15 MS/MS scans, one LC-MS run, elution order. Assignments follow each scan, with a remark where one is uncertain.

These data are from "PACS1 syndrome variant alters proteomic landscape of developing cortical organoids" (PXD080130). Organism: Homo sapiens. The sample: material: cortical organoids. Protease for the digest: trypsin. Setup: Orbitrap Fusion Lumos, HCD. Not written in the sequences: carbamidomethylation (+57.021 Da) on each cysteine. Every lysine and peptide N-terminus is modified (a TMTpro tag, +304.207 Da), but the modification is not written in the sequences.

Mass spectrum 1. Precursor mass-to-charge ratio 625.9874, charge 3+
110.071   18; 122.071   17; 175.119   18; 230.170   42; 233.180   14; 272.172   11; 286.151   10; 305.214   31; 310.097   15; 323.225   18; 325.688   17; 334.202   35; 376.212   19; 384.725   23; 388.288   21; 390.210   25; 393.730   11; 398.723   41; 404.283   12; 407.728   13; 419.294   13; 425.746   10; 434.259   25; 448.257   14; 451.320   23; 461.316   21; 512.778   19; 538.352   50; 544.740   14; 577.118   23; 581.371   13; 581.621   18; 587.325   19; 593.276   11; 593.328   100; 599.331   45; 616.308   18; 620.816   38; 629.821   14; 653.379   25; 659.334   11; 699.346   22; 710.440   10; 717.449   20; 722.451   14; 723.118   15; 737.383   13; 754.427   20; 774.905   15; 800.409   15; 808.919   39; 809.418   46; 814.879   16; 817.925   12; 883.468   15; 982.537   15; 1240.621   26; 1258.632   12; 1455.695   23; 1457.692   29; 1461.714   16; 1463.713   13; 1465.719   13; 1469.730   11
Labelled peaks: y1 = 451.320; y2 = 538.352; y3 = 653.379; y4 = 754.427; y5 = 883.468; y6 = 982.537; b1 = 461.316; y9-H3PO4++ = 659.334; b3-H3PO4++ = 334.202; b4-H3PO4++ = 398.723; b5-H3PO4++ = 448.257; b6-H3PO4++ = 512.778; b8-H3PO4 = 1240.621; b8-H3PO4++ = 620.816; a3 = 737.383; p-H3PO4+++ = 593.328; H immonium = 110.071; whole tag = 305.214
Ranked matches:
- RHS(ph)EVETDSK (firm)

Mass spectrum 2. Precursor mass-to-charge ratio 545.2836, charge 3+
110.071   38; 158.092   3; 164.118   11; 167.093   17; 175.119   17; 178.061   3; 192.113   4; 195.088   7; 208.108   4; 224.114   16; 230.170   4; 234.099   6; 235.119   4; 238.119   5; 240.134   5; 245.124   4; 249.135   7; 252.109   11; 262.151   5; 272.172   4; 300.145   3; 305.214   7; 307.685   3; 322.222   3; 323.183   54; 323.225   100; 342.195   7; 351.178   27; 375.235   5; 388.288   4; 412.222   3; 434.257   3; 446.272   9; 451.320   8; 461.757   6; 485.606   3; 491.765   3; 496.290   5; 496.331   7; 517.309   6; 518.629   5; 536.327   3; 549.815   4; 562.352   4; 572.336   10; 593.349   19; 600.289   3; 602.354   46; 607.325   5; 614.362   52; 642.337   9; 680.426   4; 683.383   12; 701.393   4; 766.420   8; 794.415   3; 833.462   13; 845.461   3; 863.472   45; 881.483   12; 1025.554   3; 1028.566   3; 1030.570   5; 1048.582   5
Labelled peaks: y1 = 175.119; y2 = 262.151; y3 = 375.235; y4 = 446.272; y5 = 517.309; y6 = 614.362; y6++ = 307.685; y1-NH3 = 158.092; y2-NH3 = 245.124; y7-H3PO4 = 683.383; y7-H3PO4++ = 342.195; y9-H3PO4 = 881.483; b7-H3PO4++ = 461.757; internal PAA = 240.134; internal GGH = 252.109; H immonium = 110.071; whole tag = 305.214
Ranked matches:
- VGGHPTS(ph)PAALSR (fair)
- VGGHPT(ph)SPAALSR (speculative)

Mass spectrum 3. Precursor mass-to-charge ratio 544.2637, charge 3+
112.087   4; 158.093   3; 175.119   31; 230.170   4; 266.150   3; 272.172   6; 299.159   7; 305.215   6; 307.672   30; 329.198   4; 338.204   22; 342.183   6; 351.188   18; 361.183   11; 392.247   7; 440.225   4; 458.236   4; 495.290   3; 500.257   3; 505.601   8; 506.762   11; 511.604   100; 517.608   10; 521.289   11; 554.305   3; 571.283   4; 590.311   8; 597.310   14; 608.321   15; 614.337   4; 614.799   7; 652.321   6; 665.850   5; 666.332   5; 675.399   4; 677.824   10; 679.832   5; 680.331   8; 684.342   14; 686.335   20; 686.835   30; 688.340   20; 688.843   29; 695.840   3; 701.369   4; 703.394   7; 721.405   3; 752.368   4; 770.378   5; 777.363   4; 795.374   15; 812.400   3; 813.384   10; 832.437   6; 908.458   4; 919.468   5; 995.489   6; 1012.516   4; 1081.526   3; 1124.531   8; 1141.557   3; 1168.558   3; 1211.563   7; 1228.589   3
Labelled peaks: y1 = 175.119; y3 = 361.183; y5 = 614.337; y5++ = 307.672; y6 = 701.369; y6++ = 351.188; b1 = 392.247; b2 = 521.289; y1-NH3 = 158.093; y4-NH3 = 500.257; y5-NH3 = 597.310; y5-NH3++ = 299.159; y6-NH3 = 684.342; y6-H2O++ = 342.183; y7-H2O = 812.400; y7-NH3 = 813.384; y9-H3PO4 = 1012.516; y9-H3PO4++ = 506.762; y10-H3PO4 = 1141.557; y10-H3PO4++ = 571.283; b3-H3PO4 = 590.311; b4-H3PO4 = 703.394; b5-H3PO4 = 832.437; b6-H3PO4 = 919.468; p-H3PO4+++ = 511.604; internal PRGE = 440.225; R-NH3 immonium = 112.087; whole tag = 305.215
Ranked matches:
- SES(ph)LESPRGER (good)
- SESLES(ph)PRGER (speculative)

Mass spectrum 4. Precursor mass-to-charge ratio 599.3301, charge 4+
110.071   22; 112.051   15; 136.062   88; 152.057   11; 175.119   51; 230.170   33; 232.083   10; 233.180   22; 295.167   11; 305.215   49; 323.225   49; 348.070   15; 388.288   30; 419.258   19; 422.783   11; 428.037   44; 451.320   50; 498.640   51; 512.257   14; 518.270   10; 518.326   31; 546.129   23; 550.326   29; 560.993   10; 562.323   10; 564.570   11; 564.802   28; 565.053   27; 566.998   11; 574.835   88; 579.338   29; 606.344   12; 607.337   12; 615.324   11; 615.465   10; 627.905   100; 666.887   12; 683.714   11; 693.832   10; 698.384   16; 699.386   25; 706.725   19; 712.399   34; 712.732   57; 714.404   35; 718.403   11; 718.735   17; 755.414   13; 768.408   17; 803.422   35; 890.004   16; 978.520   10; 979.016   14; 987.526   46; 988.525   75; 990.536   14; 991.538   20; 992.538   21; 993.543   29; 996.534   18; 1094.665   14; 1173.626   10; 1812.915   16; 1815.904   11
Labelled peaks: y1 = 451.320; y7+++ = 498.640; y11++ = 988.525; b1 = 419.258; b2 = 518.326; y10-H3PO4++ = 890.004; b5-H3PO4 = 803.422; p-H3PO4++++ = 574.835; whole tag = 305.215
Ranked matches:
- NVSES(ph)PNRKNEK (fair)
- NVS(ph)ESPNRKNEK (speculative)

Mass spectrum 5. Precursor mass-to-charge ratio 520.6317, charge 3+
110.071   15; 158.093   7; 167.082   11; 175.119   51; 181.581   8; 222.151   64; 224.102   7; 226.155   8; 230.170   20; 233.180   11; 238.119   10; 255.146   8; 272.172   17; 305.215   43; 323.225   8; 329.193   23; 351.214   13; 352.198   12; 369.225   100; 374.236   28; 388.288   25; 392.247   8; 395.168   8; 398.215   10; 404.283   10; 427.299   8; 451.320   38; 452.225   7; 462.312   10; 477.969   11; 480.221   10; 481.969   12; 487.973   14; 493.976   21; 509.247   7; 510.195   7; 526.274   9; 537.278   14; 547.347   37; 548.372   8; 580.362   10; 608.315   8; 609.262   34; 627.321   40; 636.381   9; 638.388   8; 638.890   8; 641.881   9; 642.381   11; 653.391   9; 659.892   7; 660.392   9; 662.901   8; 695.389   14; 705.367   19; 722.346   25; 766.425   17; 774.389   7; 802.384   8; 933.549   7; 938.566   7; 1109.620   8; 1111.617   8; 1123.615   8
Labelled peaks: y1 = 175.119; y2 = 272.172; y3 = 369.225; b1 = 404.283; b3++ = 462.312; y1-NH3 = 158.093; y2-NH3 = 255.146; y3-H2O = 351.214; y3-NH3 = 352.198; b5-H3PO4++ = 547.347; p-H3PO4+++ = 487.973; whole tag = 305.215
Ranked matches:
- VKSST(ph)PPR (good)
- VKSS(ph)TPPR (speculative)

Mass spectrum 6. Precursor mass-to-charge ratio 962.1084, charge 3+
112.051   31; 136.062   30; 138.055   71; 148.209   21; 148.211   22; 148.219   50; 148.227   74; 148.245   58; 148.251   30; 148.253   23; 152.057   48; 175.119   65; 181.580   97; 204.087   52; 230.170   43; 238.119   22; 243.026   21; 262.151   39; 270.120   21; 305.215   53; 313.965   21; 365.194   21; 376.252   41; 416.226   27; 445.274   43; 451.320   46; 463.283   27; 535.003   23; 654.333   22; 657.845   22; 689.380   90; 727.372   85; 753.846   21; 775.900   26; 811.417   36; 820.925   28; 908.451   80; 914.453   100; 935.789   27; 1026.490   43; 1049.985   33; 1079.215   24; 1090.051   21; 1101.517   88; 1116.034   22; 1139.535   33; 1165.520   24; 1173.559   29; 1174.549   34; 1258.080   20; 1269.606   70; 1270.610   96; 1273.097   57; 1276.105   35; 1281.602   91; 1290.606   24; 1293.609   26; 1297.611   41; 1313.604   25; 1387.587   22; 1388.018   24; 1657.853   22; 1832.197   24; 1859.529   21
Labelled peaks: y1 = 175.119; y2 = 262.151; y11 = 1165.520; b1 = 376.252; b2 = 463.283; b4 = 689.380; y4-CH4SO = 416.226; y11-CH4SO = 1101.517; y13-CH4SO = 1269.606; b2-H2O = 445.274; b11-H3PO4++ = 727.372; b12-H3PO4++ = 775.900; b13-H3PO4++ = 811.417; whole tag = 305.215; y13-CH4SO iso1 = 1270.610
Ranked matches:
- ASPEPQRENAS(ph)PAPGTTAEEAM(ox)SR (good)

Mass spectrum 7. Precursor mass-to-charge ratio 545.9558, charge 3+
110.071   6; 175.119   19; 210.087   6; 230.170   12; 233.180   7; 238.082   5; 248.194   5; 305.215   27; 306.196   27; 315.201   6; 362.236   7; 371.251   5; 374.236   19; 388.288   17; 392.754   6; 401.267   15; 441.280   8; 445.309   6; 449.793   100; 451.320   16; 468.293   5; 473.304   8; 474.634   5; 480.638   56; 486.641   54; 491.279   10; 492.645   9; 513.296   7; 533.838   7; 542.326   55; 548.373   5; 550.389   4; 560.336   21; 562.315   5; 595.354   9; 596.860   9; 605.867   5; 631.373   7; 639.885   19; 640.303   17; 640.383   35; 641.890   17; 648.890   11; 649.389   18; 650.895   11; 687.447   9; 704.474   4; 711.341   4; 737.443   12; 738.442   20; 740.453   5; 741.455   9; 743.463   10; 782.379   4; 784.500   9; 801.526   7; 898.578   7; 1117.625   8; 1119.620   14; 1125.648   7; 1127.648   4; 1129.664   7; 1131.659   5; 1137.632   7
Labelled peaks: y1 = 175.119; y3 = 704.474; y4 = 801.526; y4++ = 401.267; y5 = 898.578; y5++ = 449.793; y3-NH3 = 687.447; y4-NH3 = 784.500; y4-NH3++ = 392.754; y5-NH3++ = 441.280; y7-H3PO4++ = 533.838; b2-H3PO4 = 473.304; b3-H3PO4 = 640.303; p-H3PO4+++ = 513.296; whole tag = 305.215
Ranked matches:
- S(ph)VS(ph)PPPKR (firm)

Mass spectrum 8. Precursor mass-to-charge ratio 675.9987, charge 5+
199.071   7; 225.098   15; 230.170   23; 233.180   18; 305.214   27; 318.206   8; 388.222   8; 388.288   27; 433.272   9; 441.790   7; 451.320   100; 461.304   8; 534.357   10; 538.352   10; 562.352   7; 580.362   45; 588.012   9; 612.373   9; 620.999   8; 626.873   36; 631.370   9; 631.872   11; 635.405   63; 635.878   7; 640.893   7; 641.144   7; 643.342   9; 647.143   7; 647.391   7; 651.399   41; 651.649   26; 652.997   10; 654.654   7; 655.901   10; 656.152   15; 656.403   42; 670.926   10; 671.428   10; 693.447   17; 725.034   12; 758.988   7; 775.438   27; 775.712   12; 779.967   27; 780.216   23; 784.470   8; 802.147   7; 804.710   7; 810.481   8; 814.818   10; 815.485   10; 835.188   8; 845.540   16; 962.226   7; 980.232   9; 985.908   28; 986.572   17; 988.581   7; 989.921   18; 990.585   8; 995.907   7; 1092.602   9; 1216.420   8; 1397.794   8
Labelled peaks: y1 = 451.320; y2 = 538.352; y3 = 635.405; y3++ = 318.206; y5 = 845.540; y9++ = 758.988; b1 = 433.272; b4 = 775.438; b4++ = 388.222; p-H3PO4^5 = 656.403; whole tag = 305.214
Ranked matches:
- QRADS(ph)RESLKPAAKPLPSK (tentative)
- QRADSRES(ph)LKPAAKPLPSK (tentative)

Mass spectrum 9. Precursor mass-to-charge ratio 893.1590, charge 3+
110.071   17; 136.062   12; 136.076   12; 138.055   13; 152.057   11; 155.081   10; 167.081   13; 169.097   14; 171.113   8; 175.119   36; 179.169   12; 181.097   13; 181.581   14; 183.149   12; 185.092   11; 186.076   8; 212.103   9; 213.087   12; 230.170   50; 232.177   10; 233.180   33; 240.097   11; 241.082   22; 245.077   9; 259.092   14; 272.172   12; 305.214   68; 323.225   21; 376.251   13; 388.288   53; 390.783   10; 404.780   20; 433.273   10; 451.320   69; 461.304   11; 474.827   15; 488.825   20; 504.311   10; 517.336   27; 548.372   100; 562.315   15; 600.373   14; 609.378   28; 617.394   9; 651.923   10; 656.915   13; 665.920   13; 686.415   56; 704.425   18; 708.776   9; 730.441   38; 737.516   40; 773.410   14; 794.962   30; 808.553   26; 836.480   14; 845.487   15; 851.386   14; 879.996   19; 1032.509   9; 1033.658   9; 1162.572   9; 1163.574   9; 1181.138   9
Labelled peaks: y1 = 451.320; y2 = 548.372; b1 = 737.516; b2 = 808.553; b2++ = 404.780; b4++ = 488.825; b5 = 1033.658; b5++ = 517.336; b7++ = 609.378; b8++ = 665.920; b9++ = 730.441; b10++ = 794.962; b11++ = 845.487; y3-H3PO4 = 617.394; y4-H3PO4 = 704.425; b7-H2O++ = 600.373; b8-H2O++ = 656.915; b11-H2O++ = 836.480; b12-H2O++ = 879.996; internal GP = 155.081; internal PS-H2O = 167.081; internal AP = 169.097; internal PS = 185.092; internal EE-H2O = 241.082; internal EE = 259.092; whole tag = 305.214
Ranked matches:
- KAPAGPSLEETSVSS(ph)PK (good)
- KAPAGPSLEETSVS(ph)SPK (speculative)

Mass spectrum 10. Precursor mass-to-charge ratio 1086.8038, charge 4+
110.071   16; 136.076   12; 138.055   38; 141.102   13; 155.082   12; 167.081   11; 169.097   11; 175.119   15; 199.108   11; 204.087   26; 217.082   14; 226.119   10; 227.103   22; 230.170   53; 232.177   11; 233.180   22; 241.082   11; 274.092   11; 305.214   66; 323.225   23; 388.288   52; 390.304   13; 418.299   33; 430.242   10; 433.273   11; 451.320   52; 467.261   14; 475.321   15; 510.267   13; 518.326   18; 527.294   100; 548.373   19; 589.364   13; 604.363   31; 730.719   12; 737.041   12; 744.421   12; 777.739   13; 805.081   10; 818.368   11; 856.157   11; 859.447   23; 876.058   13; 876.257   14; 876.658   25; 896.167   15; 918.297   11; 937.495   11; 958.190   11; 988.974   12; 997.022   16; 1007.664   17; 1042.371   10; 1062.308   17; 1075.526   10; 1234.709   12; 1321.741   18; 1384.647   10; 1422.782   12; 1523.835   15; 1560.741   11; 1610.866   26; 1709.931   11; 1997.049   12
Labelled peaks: y1 = 175.119; y4 = 430.242; y5 = 527.294; y9 = 1234.709; y10 = 1321.741; y11 = 1422.782; y12 = 1523.835; y13 = 1610.866; y14 = 1709.931; y17 = 1997.049; y21+++ = 896.167; y23+++ = 958.190; b1 = 418.299; b2 = 475.321; b3 = 604.363; y5-NH3 = 510.267; b5-H3PO4 = 744.421; b6-H3PO4 = 859.447; b8-H3PO4 = 1075.526; b13-H3PO4 = 1560.741; b14-H3PO4++ = 997.022; a1 = 390.304; p-H3PO4++++ = 1062.308; whole tag = 305.214
Ranked matches:
- LGEAS(ph)DSELADADKASVASEVSTTSSTSKPPTGR (fair)
- LGEASDS(ph)ELADADKASVASEVSTTSSTSKPPTGR (speculative)

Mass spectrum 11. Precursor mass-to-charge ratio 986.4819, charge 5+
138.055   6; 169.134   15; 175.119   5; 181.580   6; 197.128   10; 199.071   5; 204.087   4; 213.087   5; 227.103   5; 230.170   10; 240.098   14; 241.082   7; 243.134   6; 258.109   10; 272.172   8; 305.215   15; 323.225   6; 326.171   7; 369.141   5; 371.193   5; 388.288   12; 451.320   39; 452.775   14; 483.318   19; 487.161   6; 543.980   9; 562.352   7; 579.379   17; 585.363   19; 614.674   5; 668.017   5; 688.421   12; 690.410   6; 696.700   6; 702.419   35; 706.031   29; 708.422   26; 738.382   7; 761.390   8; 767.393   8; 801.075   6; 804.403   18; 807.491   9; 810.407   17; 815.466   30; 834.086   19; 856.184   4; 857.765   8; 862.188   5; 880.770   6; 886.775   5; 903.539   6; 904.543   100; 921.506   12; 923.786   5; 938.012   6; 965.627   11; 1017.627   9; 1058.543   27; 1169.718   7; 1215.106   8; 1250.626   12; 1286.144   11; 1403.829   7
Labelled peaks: y1 = 451.320; y2 = 579.379; y3 = 708.422; y4 = 807.491; y5 = 904.543; y5++ = 452.775; y6 = 1017.627; y2-NH3 = 562.352; y3-H2O = 690.410; internal PVE = 326.171; internal IEQ = 371.193; internal PDCN = 487.161; whole tag = 305.215
Ranked matches:
- LKNGFPHPEPDCNPSEAAS(ph)EESNSEIEQEIPVEQK (speculative)
- LKNGFPHPEPDCNPS(ph)EAASEESNSEIEQEIPVEQK (speculative)
- LKNGFPHPEPDCNPSEAASEES(ph)NSEIEQEIPVEQK (speculative)
- LKNGFPHPEPDCNPSEAASEESNS(ph)EIEQEIPVEQK (speculative)

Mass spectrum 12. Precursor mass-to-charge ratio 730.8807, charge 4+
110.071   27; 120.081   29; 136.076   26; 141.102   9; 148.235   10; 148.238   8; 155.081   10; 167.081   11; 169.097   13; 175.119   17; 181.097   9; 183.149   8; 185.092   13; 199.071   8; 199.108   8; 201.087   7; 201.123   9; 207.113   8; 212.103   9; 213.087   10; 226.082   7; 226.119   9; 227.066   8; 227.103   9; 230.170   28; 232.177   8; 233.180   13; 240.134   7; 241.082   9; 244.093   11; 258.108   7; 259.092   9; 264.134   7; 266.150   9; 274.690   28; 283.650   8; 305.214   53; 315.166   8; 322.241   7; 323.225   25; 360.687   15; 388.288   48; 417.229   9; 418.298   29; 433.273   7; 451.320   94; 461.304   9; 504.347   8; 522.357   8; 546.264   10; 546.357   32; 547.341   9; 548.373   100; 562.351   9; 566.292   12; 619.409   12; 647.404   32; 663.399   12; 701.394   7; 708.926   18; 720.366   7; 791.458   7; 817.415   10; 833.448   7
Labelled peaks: y1 = 451.320; y2 = 548.373; y2++ = 274.690; y3 = 663.399; y4 = 791.458; b1 = 418.298; b2 = 546.357; b3 = 647.404; b9-H3PO4++ = 708.926; a3 = 619.409; internal PGG = 212.103; F immonium = 120.081; whole tag = 305.214
Ranked matches:
- LQTPGGGS(ph)KTS(ph)LSFQDPK (speculative)
- LQTPGGGS(ph)KTSLS(ph)FQDPK (speculative)
- LQTPGGGS(ph)KT(ph)SLSFQDPK (speculative)

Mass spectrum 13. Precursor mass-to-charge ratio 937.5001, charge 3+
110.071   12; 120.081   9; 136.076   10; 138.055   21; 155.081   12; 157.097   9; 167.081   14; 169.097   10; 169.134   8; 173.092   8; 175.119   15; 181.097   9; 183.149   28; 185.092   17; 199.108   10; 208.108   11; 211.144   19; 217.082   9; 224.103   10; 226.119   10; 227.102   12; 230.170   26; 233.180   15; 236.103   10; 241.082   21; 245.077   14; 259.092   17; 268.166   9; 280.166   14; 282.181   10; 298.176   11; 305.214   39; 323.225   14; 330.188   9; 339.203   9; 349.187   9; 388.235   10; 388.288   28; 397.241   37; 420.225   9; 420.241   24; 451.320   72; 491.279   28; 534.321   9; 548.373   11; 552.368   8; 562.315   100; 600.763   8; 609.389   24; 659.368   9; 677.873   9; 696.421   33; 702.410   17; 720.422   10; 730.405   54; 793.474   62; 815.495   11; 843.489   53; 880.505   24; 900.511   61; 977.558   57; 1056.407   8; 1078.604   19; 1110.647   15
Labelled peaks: y1 = 451.320; y2 = 552.368; y3 = 609.389; y4 = 696.421; y5 = 793.474; y5++ = 397.241; y6 = 880.505; y7 = 977.558; y8 = 1078.604; b1 = 420.241; b2 = 491.279; b3 = 562.315; b4 = 659.368; b5 = 730.405; b6 = 843.489; b7 = 900.511; b9 = 1110.647; y5-H2O++ = 388.235; a3 = 534.321; a5 = 702.410; a6 = 815.495; internal GP = 155.081; internal PS-CO = 157.097; internal PS-H2O = 167.081; internal AP = 169.097; internal AT = 173.092; internal TP-H2O = 181.097; internal PL-CO = 183.149; internal PS = 185.092; internal TP = 199.108; internal PL = 211.144; internal LGP = 268.166; internal PLS-H2O = 280.166; internal PAL = 282.181; internal PLS = 298.176; internal PALG = 339.203; whole tag = 305.214
Ranked matches:
- DAAPALGPLSSS(ph)PLATPSPSGTK (fair)
- DAAPALGPLSS(ph)SPLATPSPSGTK (speculative)
- DAAPALGPLS(ph)SSPLATPSPSGTK (speculative)

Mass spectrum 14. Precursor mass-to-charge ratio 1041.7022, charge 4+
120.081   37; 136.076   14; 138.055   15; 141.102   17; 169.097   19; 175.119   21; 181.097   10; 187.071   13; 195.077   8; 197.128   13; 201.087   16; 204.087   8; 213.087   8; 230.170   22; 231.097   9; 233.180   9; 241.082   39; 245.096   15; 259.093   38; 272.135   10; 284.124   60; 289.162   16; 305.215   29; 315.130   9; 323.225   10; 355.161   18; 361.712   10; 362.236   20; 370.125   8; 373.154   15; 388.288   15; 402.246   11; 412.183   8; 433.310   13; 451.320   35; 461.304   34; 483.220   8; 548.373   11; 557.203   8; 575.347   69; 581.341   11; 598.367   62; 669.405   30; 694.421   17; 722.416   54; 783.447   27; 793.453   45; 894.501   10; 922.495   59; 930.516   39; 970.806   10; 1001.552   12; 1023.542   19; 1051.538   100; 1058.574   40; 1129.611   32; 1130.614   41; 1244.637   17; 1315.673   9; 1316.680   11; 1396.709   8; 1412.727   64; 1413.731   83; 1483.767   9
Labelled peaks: y1 = 175.119; y2 = 289.162; y3 = 402.246; y5 = 598.367; y6 = 669.405; y7 = 783.447; y8 = 930.516; y9 = 1001.552; y10 = 1058.574; y11 = 1129.611; y12 = 1244.637; y13 = 1315.673; y14 = 1412.727; y15 = 1483.767; b1 = 362.236; b2 = 461.304; b3 = 575.347; b4 = 722.416; b5 = 793.453; b6 = 922.495; b7 = 1051.538; y2-NH3 = 272.135; y5-NH3 = 581.341; a2 = 433.310; a4 = 694.421; a6 = 894.501; a7 = 1023.542; internal AP-CO = 141.102; internal AP = 169.097; internal GE = 187.071; internal PV = 197.128; internal AE = 201.087; internal EE-CO = 231.097; internal EE-H2O = 241.082; internal PM(ox) = 245.096; internal EE = 259.093; internal PAD = 284.124; internal ADAG = 315.130; internal APAD = 355.161; internal PM(ox)Q = 373.154; internal PADAG = 412.183; internal PADAGA = 483.220; F immonium = 120.081; whole tag = 305.215; y11 iso1 = 1130.614; y13 iso1 = 1316.680; y14 iso1 = 1413.731
Ranked matches:
- GVNFAEEPM(ox)QSDS(ph)EDGEEEEAAPADAGAFNAPVINR (tentative)
- GVNFAEEPM(ox)QS(ph)DSEDGEEEEAAPADAGAFNAPVINR (tentative)

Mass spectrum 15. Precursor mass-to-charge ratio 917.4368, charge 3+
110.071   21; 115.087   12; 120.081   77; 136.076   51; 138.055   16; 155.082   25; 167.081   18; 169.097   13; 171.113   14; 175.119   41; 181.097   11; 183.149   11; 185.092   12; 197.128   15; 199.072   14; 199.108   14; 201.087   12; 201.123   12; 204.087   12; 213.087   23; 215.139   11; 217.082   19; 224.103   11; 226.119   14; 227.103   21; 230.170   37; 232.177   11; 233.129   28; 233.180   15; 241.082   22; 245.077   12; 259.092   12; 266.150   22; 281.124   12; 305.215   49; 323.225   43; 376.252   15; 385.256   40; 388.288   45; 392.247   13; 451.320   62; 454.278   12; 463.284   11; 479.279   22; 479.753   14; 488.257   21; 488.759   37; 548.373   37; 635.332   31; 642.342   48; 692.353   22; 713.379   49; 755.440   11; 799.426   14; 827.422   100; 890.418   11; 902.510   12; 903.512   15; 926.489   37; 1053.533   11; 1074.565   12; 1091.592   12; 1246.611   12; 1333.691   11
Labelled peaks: y1 = 175.119; y3 = 385.256; b1 = 392.247; b2 = 479.279; b3 = 642.342; b4 = 713.379; b5 = 827.422; b6 = 926.489; y4-H3PO4 = 454.278; y7-H3PO4 = 755.440; y8-H3PO4 = 902.510; a5 = 799.426; F immonium = 120.081; Y immonium = 136.076; whole tag = 305.215
Ranked matches:
- SSYANVFGDGPYSTFLTSS(ph)PIR (good)